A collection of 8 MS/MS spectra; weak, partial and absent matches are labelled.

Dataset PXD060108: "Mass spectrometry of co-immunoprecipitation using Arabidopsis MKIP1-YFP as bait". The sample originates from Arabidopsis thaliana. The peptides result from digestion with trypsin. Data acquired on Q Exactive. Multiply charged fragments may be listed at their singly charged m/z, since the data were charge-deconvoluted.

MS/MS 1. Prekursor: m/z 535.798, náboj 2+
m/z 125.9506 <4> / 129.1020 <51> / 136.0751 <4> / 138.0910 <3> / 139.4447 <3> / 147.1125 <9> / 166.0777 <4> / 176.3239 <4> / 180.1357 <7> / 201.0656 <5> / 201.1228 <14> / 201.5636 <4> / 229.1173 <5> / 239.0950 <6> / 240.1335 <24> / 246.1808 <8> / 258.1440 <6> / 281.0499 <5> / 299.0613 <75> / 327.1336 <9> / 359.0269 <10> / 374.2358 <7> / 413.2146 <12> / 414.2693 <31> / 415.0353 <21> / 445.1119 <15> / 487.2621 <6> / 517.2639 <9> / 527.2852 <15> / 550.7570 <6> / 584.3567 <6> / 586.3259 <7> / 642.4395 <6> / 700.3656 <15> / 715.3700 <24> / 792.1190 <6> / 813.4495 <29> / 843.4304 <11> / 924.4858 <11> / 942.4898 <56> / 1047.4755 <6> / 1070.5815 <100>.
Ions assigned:
y1-H2O: 129.1020
Imm-Y: 136.0751
y1: 147.1125
b2-H2O: 240.1335
y2: 246.1808
b2: 258.1440
y3: 374.2358
b6^2: 413.2146
b4-NH3: 517.2639
parent-NH3^2: 527.2852
y5: 700.3656
y6: 813.4495
b7: 924.4858
y7: 942.4898
parent: 1070.5815
Top candidate: KEIYYQVK
How sure: very strong, 99%
Mods: none; Monoisotopic mass: 1069.5808 Da; Backbone bonds with an ion: 6 of 7; Precursor neutral mass: 1069.581 Da

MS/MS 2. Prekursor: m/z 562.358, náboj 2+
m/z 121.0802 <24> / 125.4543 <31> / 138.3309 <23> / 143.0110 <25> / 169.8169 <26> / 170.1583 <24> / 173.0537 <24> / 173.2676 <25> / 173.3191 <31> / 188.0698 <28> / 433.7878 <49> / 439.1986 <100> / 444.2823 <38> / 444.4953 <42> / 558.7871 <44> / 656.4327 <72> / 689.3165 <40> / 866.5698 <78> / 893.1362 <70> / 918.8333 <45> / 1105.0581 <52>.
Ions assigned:
y8^2: 433.7878
y4: 444.2823
y6: 656.4327
y8: 866.5698
Top candidate: SGIPLVLPTVK
How sure: strong, 90%
Mods: none; Monoisotopic mass: 1122.7012 Da; Backbone bonds with an ion: 3 of 10; Precursor neutral mass: 1122.701 Da

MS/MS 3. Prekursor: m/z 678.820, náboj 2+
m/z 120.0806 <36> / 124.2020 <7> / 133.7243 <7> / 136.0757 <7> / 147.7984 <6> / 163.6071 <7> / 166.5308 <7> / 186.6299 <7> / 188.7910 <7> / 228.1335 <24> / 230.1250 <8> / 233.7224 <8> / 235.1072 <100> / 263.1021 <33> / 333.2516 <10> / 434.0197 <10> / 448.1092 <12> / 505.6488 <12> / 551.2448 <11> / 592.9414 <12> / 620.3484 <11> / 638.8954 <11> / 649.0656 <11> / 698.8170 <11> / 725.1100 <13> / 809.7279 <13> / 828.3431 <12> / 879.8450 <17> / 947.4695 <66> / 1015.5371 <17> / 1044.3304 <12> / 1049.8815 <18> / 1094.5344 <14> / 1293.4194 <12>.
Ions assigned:
Imm-F: 120.0806
a2: 235.1072
b2: 263.1021
y8: 947.4695
y9: 1094.5344
Top candidate: DFFDQSLDEIK
How sure: weak, 60%
Precursor neutral mass: 1355.625 Da

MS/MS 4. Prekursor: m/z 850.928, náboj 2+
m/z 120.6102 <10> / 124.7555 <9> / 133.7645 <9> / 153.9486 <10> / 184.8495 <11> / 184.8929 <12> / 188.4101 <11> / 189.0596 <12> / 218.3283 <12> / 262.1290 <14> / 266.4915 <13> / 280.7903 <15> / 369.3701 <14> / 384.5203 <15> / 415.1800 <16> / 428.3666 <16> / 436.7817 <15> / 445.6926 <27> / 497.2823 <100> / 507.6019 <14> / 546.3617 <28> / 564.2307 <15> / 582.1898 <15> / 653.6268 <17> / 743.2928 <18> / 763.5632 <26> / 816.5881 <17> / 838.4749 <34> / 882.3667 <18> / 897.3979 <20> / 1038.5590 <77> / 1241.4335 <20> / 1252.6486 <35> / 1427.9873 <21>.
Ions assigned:
internal DVEA: 415.1800
y5: 497.2823
b5: 564.2307
y8: 838.4749
y10: 1038.5590
y12: 1252.6486
Top candidate: VDSFDVEALEVPGAPR
How sure: strong, 90%
Mods: none; Monoisotopic mass: 1699.8417 Da; Backbone bonds with an ion: 5 of 15; Precursor neutral mass: 1699.841 Da

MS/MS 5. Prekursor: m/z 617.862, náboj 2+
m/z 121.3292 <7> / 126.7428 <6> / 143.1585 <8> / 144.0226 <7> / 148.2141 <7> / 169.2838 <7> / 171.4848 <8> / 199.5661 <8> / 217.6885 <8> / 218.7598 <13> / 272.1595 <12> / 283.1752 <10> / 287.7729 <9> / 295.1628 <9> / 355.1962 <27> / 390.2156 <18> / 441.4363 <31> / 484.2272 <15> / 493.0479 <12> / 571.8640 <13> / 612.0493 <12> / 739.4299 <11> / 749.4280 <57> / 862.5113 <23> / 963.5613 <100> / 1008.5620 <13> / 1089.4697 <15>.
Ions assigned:
b3: 272.1595
b4-H2O: 355.1962
y6: 749.4280
y7: 862.5113
y8: 963.5613
Top candidate: TGITILQSFVR
How sure: strong, 90%
Mods: none; Monoisotopic mass: 1233.7081 Da; Backbone bonds with an ion: 3 of 10; Precursor neutral mass: 1233.709 Da

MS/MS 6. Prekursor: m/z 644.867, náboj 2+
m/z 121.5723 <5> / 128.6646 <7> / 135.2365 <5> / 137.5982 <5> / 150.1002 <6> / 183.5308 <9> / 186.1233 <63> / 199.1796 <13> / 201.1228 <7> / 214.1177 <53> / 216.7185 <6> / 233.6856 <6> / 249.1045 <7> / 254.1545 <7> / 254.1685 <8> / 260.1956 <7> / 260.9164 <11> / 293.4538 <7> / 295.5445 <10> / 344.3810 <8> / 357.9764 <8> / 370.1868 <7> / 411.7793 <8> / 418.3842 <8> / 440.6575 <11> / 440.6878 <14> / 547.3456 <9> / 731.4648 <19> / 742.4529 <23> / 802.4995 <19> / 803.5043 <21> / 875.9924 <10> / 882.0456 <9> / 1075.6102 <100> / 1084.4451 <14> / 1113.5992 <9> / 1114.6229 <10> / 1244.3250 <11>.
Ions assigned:
a2: 186.1233
internal SL: 201.1228
b2: 214.1177
y2: 260.1956
y5: 547.3456
y7: 731.4648
y8: 802.4995
y10: 1075.6102
Top candidate: NVSWAIASLSLK
How sure: strong, 90%
Mods: none; Monoisotopic mass: 1287.7187 Da; Backbone bonds with an ion: 5 of 11; Precursor neutral mass: 1287.719 Da

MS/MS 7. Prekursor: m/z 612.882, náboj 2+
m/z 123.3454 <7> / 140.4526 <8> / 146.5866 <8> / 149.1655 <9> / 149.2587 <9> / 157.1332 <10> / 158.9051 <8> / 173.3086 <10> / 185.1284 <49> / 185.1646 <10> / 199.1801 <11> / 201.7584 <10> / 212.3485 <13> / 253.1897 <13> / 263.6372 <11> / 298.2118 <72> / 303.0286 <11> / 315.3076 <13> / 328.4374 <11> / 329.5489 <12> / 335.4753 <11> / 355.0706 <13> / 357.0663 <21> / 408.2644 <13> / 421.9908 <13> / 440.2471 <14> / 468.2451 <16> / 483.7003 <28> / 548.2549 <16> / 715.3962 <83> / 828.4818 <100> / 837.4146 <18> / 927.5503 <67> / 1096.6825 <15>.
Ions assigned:
a2: 157.1332
b2: 185.1284
b3: 298.2118
internal LTPQ: 440.2471
internal PQEL: 468.2451
y6: 715.3962
y7: 828.4818
y8: 927.5503
Top candidate: ALLVLTPQELK
How sure: strong, 90%
Mods: none; Monoisotopic mass: 1223.7489 Da; Backbone bonds with an ion: 4 of 10; Precursor neutral mass: 1223.749 Da

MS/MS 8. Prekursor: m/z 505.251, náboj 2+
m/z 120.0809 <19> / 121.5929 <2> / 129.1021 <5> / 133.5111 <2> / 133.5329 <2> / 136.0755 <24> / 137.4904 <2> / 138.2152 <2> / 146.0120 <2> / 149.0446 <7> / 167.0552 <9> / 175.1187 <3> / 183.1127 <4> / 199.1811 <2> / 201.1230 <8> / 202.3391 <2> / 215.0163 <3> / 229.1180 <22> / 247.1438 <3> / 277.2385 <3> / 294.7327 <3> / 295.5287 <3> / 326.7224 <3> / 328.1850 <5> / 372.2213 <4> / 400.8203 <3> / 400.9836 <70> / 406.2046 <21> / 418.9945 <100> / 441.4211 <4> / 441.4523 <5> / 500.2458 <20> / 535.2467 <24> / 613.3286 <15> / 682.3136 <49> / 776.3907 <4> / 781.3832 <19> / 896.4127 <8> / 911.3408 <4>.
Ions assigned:
Imm-F: 120.0809
y1: 175.1187
a2: 201.1230
b2: 229.1180
b3: 328.1850
y4: 406.2046
y5: 535.2467
y6: 682.3136
y7: 781.3832
y8: 896.4127
Top candidate: LDVFEGSSR
How sure: very strong, 99%
Mods: none; Monoisotopic mass: 1008.4876 Da; Backbone bonds with an ion: 6 of 8; Precursor neutral mass: 1008.487 Da